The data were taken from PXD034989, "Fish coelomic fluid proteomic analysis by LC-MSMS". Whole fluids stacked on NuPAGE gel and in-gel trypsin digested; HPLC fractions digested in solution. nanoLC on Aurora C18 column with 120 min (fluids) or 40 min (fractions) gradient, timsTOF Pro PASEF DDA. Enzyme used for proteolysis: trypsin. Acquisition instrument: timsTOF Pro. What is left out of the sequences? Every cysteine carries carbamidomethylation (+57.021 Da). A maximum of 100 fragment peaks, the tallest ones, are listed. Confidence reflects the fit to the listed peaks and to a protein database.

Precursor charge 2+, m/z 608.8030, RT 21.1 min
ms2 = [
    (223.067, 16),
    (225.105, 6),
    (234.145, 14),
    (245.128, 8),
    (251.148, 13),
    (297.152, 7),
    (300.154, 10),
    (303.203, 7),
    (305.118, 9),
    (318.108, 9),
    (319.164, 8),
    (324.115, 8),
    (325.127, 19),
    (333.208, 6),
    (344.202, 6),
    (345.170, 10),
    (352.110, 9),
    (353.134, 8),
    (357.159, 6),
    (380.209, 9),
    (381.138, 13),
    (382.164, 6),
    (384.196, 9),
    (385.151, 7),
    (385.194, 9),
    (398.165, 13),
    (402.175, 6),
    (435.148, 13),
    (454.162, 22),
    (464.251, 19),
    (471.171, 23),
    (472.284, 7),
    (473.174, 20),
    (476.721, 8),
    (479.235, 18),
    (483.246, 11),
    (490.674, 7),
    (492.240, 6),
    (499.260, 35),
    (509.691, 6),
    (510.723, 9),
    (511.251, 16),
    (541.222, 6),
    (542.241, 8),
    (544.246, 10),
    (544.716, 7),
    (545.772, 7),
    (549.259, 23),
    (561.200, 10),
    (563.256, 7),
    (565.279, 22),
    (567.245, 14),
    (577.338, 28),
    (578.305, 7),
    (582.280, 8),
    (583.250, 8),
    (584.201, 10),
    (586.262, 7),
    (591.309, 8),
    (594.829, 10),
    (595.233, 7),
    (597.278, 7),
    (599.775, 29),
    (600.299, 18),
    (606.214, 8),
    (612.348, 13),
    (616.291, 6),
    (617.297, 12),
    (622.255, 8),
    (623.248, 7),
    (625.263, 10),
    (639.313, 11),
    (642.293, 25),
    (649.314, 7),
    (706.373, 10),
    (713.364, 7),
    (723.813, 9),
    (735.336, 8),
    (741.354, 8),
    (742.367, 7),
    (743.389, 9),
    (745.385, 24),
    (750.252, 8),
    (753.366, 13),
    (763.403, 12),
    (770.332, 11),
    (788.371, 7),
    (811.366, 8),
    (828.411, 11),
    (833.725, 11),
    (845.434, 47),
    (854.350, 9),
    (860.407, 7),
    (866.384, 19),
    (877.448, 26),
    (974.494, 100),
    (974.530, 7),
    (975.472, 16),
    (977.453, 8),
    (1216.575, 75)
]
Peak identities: {"y2": 234.145, "int(GEI)": 300.154, "y3": 333.208, "int(IMV)": 344.202, "int(PNGE)": 398.165, "y4": 464.251, "y9-NH3²⁺": 479.235, "int(PNGEI)": 511.251, "y5": 577.338, "p-NH3²⁺": 600.299, "b6-H2O": 622.255, "b6-NH3": 623.248, "int(PNGEIM)": 642.293, "y6": 706.373, "b7-H2O": 735.336, "y7-H2O": 745.385, "b7": 753.366, "y7": 763.403, "y8-NH3": 860.407, "b8-H2O": 866.384, "y8": 877.448, "y9": 974.494}
Candidate: QNPNGEIMVSK
Confidence in the match: 0.99
Error: -0.3 ppm
Explained intensity: 31%
Backbone bonds with an ion: 8 of 10
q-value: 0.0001
Residues whose order the peaks leave open: Q1-N2, S10-K11